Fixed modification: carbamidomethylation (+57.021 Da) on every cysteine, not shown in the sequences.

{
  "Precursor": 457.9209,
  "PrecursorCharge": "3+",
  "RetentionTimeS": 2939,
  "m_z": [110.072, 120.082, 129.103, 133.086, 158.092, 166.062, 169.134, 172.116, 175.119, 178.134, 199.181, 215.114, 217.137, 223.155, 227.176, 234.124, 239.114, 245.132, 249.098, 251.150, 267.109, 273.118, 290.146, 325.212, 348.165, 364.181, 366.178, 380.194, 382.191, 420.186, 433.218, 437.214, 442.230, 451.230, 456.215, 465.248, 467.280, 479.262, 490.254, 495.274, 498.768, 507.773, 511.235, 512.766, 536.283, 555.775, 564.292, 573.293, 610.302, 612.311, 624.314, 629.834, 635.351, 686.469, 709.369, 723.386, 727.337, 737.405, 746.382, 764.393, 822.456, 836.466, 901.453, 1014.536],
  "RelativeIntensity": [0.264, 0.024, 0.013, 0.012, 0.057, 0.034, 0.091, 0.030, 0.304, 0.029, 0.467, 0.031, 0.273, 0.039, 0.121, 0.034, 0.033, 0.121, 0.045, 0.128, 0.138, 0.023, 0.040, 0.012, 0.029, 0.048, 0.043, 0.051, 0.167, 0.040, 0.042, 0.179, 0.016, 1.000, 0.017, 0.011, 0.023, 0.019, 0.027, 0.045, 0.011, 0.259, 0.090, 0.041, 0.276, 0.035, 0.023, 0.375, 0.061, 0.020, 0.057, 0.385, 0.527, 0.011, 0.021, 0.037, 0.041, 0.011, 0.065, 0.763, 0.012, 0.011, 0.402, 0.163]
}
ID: ILMLHEVVFDR
Confidence in the match: near certain, 99%
Chemical formula: C63H102N16O16S
Monoisotopic mass: 1370.7380 Da
Explained intensity: 90%
Cleavages seen: 10 of 10
Protein match: MAPK/MAK/MRK overlapping kinase (MOK, Q9UQ07)
Measured neutral mass: 1370.741 Da
Order taken from the database: none
Ion assignments: y1 at 175.119 | y2 at 290.146 | y3 at 437.214 | y4 at 536.283 | y5 at 635.351 | y6 at 764.393 | y7 at 901.453 | y7^2 at 451.230 | y8 at 1014.536 | y8^2 at 507.773 | y9^2 at 573.293 | y10^2 at 629.834 | b2 at 227.176 | b6 at 737.405 | b7 at 836.466 | y1-NH3 at 158.092 | y2-NH3 at 273.118 | y3-NH3 at 420.186 | y6-H2O at 746.382 | y8-H2O^2 at 498.768 | y9-H2O^2 at 564.292 | a2 at 199.181 | int(LM-CO) at 217.137 | int(LH-CO) at 223.155 | int(HE-CO) at 239.114 | int(LM) at 245.132 | int(HE-H2O) at 249.098 | int(LH) at 251.150 | int(HE) at 267.109 | int(HEV-H2O) at 348.165 | int(HEV) at 366.178 | int(LHE) at 380.194 | int(MLH) at 382.191 | int(HEVV) at 465.248 | int(LHEV) at 479.262 | int(LMLH) at 495.274 | int(MLHE) at 511.235 | imm(H) at 110.072 | imm(F) at 120.082

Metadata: Sample origin: Homo sapiens. Fragmentation | HCD.